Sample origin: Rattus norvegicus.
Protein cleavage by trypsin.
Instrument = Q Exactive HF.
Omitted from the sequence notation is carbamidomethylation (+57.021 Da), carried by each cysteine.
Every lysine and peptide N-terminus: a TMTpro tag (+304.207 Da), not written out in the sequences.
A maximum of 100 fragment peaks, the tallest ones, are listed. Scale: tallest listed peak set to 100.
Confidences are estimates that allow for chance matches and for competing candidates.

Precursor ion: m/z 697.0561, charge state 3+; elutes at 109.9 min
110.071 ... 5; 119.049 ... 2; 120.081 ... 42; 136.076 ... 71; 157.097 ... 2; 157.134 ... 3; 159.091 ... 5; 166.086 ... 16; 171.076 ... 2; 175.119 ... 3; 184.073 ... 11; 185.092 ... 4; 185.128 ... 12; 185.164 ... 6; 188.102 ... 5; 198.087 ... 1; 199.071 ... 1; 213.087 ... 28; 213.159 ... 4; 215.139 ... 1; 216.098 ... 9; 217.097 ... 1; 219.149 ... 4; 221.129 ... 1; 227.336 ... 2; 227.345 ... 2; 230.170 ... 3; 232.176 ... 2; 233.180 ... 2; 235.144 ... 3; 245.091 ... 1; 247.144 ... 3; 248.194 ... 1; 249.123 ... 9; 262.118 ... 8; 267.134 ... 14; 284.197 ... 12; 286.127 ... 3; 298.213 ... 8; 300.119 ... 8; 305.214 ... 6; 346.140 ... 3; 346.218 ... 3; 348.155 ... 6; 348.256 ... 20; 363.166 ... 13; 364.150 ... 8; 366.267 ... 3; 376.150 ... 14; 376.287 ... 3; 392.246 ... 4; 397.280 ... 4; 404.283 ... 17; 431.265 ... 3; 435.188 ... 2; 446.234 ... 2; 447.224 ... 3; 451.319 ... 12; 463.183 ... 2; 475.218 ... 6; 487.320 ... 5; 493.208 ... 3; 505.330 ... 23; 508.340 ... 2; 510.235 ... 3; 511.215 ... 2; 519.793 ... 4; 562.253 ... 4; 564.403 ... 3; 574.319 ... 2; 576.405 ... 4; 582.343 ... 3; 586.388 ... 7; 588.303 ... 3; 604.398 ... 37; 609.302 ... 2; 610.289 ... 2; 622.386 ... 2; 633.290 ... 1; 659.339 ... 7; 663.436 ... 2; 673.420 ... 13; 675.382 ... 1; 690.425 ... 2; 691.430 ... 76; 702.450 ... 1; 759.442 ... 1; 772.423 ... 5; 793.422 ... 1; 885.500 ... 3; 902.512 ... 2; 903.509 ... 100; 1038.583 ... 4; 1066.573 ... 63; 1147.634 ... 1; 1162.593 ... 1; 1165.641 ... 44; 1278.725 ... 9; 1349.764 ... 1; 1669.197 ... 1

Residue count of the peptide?
Its length is 16 residues.

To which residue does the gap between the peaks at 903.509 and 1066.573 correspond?
Delta = 163.064; match: tyrosine (Y) (residue mass 163.063).

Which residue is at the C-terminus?
That is phenylalanine (F).

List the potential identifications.
VTVSPDYVIALVFNTF, 0.99

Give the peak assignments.
imm. F = 120.081 | imm. Y = 136.076 | SP-CO internal = 157.097 | IA-CO internal = 157.134 | y1 = 166.086 | SP internal = 185.092 | IA internal = 185.128 | VI-CO internal = 185.164 | NT-CO internal = 188.102 | NT-H2O internal = 198.087 | PD internal = 213.087 | VI internal = 213.159 | NT internal = 216.098 | VF-CO internal = 219.149 | VF internal = 247.144 | y2-H2O = 249.123 | FN internal = 262.118 | y2 = 267.134 | VIA internal = 284.197 | IAL internal = 298.213 | SPD internal = 300.119 | whole tag = 305.214 | y3-H2O = 363.166 | y3-NH3 = 364.150 | PDY internal = 376.150 | a1 = 376.287 | VIAL internal = 397.280 | b1 = 404.283 | ALVF internal = 431.265 | SPDY internal = 463.183 | PDYV internal = 475.218 | b2-H2O = 487.320 | b2 = 505.330 | y4-H2O = 510.235 | y4-NH3 = 511.215 | a3 = 576.405 | b3-H2O = 586.388 | PDYVI internal = 588.303 | b3 = 604.398 | y5-H2O = 609.302 | y5-NH3 = 610.289 | PDYVIA internal = 659.339 | a4 = 663.436 | b4-H2O = 673.420 | b4 = 691.430 | y7-H2O = 793.422 | b6-H2O = 885.500 | b6 = 903.509 | a7 = 1038.583 | b7 = 1066.573 | b8-H2O = 1147.634 | b8 = 1165.641 | b9 = 1278.725 | b10 = 1349.764

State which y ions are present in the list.
y1 and y2.